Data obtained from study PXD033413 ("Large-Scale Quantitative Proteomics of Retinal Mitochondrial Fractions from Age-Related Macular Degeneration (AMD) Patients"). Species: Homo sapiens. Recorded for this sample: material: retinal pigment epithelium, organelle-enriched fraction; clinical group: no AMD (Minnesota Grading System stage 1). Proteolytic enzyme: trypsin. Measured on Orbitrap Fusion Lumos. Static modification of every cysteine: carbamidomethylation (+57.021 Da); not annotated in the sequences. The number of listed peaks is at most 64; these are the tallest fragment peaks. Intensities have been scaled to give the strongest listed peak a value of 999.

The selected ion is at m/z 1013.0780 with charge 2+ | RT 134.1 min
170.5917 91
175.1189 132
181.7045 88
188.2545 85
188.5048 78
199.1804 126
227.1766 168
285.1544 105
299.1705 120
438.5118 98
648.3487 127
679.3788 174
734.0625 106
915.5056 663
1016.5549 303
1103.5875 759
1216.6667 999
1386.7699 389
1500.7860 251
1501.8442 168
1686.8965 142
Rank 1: LIIGQNGILSTPAVSCIIR (90%)
Mods: only the fixed ones
Chemical formula: C89H157N25O26S
Error: -1.9 ppm
Matched intensity: 79%
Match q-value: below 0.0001
Protein match: Phosphoglucomutase-like protein 5 (PGM5, Q15124)
Protein positions: 91-109
Species: Homo sapiens
Precursor neutral mass: 2024.141 Da
Assignments:
| m/z | ion |
|---|---|
| 1216.6667 | y11 |
| 1103.5875 | y10 |
| 915.5056 | y8 |
| 1386.7699 | y13 |
| 1016.5549 | y9 |
| 679.3788 | b7-NH3 |
| 227.1766 | b2 |
| 175.1189 | y1 |
| 648.3487 | y5 |
| 199.1804 | a2 |
| 299.1705 | internal IGQ |
| 285.1544 | internal NGI |